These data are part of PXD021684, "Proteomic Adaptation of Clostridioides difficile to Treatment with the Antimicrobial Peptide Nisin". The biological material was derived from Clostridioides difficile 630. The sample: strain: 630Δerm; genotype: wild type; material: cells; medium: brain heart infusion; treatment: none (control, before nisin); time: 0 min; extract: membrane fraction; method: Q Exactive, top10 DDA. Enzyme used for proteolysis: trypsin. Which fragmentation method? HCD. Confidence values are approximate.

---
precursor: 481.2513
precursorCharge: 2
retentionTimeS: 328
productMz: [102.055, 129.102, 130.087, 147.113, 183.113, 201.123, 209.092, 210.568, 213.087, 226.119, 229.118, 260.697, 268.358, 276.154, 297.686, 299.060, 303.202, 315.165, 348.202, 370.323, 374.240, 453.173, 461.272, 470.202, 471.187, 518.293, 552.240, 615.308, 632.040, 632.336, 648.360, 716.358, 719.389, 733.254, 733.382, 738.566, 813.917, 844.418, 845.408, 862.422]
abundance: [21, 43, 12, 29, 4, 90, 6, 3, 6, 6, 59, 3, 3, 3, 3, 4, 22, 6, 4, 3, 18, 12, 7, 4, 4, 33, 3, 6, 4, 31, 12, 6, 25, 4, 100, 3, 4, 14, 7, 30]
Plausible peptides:
- VETNGSAGVK - very strong
PTMs: none
Elemental formula: C39H68N12O16
Calculated monoisotopic mass: 960.4876 Da
Precursor error: +0.4 ppm
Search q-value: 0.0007
Species: Clostridioides difficile
Observed mass: 960.488 Da
Residues the ladder does not order: G8-V9
Fragment annotation:
mz,ion
733.382,y8+
201.123,a2+
229.118,b2+
129.102,y1-H2O+
518.293,y6+
632.336,y7+
862.422,y9+
147.113,y1+
303.202,y3+
102.055,imm(E)
374.240,y4+
844.418,y9-H2O+
130.087,y1-NH3+
461.272,y5+
615.308,y7-NH3+
315.165,internal SAGV
716.358,y8-NH3+